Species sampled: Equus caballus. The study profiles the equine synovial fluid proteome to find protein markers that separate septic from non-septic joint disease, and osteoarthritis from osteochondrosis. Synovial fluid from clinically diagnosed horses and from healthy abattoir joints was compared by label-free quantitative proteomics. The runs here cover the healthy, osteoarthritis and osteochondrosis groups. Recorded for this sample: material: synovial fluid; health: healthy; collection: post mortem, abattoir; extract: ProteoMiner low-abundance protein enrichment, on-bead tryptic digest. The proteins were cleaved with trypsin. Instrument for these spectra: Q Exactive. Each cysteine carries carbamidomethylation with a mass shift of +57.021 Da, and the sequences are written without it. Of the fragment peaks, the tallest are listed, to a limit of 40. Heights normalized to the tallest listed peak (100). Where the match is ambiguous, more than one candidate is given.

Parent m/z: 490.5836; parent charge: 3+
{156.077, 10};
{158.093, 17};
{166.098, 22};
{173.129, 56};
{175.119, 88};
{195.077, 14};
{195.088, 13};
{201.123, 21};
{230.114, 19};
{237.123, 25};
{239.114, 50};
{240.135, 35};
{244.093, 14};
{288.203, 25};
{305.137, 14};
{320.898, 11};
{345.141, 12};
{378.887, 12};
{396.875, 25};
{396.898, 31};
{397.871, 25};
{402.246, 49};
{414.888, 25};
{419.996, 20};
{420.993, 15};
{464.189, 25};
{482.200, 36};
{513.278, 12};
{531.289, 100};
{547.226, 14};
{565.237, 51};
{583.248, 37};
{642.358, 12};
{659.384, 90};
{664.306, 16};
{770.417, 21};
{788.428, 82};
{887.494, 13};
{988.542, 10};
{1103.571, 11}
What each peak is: 175.12 = y1, 288.20 = y2, 402.25 = y3, 531.29 = y4, 659.38 = y5, 788.43 = y6, 887.49 = y7, 988.54 = y8, 1103.57 = y9, 239.11 = b2, 482.20 = b4, 583.25 = b5, 158.09 = y1-17, 513.28 = y4-18, 642.36 = y5-17, 770.42 = y6-18, 464.19 = b4-18, 565.24 = b5-18, 664.31 = b6-18, 173.13 = internal TV-28, 201.12 = internal TV, 230.11 = internal TQ, 244.09 = internal QD, 345.14 = internal TQD
Proposed sequence: HTQDTVEKENLR - 99%
Elemental formula: C60H100N20O23
Calculated monoisotopic mass: 1468.7270 Da
Error: +1.3 ppm
Share of listed intensity explained: 74%
From protein: Proto-oncogene vav (VAV1, F6VK33)
Position in protein: 346-357
Taxon: Equus caballus
Precursor neutral mass: 1468.729 Da
Residues whose order the peaks leave open: H1-T2